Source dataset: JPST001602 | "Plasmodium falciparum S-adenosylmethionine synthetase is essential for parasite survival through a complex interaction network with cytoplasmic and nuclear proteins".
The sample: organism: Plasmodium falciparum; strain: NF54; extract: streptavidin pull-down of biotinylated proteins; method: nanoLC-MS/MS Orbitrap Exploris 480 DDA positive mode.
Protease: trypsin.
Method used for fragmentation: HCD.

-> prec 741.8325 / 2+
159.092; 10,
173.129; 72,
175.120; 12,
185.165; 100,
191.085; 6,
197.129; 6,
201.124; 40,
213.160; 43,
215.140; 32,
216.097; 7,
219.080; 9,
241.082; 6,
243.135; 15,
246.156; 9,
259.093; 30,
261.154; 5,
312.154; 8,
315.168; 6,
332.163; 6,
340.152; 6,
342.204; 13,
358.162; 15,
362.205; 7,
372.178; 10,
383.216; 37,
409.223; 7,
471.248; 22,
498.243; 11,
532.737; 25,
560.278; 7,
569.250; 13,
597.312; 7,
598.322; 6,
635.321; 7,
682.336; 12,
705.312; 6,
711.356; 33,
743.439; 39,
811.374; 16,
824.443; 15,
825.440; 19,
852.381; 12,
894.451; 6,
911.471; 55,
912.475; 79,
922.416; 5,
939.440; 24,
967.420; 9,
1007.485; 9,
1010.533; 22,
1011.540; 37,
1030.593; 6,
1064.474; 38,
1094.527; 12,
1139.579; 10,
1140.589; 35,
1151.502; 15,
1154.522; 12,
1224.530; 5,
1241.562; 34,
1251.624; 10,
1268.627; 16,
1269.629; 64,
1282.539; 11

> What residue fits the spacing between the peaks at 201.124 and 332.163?
Delta = 131.039; match: methionine (M) (residue mass 131.040).

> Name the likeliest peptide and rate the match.
SIMSPDFNNDTNK (99%)

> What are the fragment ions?
173.129 [a2], 201.124 [b2], 261.154 [y2], 332.163 [b3], 362.205 [y3], 498.243 [b5-H2O], 532.737 [y9++], 705.312 [y6], 852.381 [y7], 967.420 [y8], 1064.474 [y9], 1151.502 [y10], 1282.539 [y11]
Probably co-isolated: VIEEVSINVDHAR [z=2] - 175.120 [y1], 213.160 [b2], 246.156 [y2], 342.204 [b3], 383.216 [y3], 471.248 [b4], 597.312 [y5], 711.356 [y6], 824.443 [y7], 911.471 [y8], 1010.533 [y9], 1139.579 [y10], 1268.627 [y11]